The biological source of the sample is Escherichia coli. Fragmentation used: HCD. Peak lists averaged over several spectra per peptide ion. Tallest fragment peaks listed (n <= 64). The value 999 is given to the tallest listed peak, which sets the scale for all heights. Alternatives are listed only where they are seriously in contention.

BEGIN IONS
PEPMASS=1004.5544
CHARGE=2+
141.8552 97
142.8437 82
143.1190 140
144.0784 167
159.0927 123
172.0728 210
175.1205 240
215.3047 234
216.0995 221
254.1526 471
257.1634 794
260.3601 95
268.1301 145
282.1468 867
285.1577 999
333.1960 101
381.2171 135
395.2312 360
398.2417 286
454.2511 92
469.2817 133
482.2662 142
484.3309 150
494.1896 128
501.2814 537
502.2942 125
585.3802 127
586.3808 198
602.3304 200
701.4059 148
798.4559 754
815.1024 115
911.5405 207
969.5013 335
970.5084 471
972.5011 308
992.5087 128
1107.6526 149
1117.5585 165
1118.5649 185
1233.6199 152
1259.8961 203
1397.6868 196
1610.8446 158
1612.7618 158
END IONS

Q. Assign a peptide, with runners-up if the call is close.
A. [+57.0215]-NLLAGGFNGPVLPVTPAWK
Confidence: confident

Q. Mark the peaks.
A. 144.0784 [a1], 159.0927 [imm. W], 172.0728 [b1], 254.1526 [internal GPV], 257.1634 [a2], 268.1301 [b2-NH3], 285.1577 [b2], 333.1960 [y2], 381.2171 [b3-NH3], 395.2312 [internal PVTP], 398.2417 [b3], 469.2817 [b4], 501.2814 [y4], 602.3304 [y5], 701.4059 [y6], 798.4559 [y7], 911.5405 [y8], 1107.6526 [y10], 1610.8446 [y16]

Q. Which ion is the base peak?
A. The m/z 285.1577 peak is b2, meaning the first 2 residues (NL), charge 1+.